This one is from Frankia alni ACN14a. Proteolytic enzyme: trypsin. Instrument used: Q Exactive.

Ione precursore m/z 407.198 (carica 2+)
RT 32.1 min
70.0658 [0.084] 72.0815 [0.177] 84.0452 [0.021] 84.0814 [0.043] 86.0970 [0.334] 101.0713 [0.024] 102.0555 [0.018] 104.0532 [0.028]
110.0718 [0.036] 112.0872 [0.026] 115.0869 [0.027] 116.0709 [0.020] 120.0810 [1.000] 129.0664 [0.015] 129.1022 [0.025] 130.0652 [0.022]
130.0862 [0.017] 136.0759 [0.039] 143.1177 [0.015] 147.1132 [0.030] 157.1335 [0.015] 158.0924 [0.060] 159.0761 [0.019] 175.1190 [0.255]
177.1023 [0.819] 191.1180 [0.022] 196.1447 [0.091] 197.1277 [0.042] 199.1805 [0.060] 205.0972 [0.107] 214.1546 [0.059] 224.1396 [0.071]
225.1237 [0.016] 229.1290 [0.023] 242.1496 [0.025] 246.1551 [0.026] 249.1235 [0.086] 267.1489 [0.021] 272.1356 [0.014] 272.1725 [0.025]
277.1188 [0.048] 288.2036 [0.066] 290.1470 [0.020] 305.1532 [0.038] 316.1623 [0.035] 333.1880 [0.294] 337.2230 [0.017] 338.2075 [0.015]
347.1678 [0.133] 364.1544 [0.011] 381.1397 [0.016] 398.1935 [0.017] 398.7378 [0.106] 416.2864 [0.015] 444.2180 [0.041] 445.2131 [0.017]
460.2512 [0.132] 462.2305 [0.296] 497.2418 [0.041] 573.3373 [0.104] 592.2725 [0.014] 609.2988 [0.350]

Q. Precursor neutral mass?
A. Subtract 1.00728 from the m/z and multiply the result by 2: 812.381 Da.

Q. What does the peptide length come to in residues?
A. 7 residues long.

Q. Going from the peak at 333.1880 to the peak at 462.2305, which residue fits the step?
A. That is a gap of 129.0425, so it matches glutamate (E) (residue mass 129.0426).

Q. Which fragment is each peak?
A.
175.1190 → y1
246.1551 → y2
333.1880 → y3
462.2305 → y4
609.2988 → y5
305.1532 → y5²⁺
205.0972 → b2
158.0924 → y1-NH3
229.1290 → y2-NH3
316.1623 → y3-NH3
444.2180 → y4-H2O
592.2725 → y5-NH3
177.1023 → a2
398.1935 → precursor-H2O²⁺
159.0761 → int SA
249.1235 → int FE-CO
277.1188 → int FE
84.0452 → immonium E-H2O
102.0555 → immonium E
112.0872 → immonium R-NH3
120.0810 → immonium F

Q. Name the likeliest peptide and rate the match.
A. {"GFFESAR": 0.99}

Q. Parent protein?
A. Short-chain dehydrogenase/reductase (FRAAL3477, Q0RK39), residues 173 to 179.

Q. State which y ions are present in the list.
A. y1, y2, y3, y4 and y5.

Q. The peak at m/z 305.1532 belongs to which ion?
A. m/z 305.1532 represents y5²⁺, namely the last 5 residues (FESAR), charge 2+.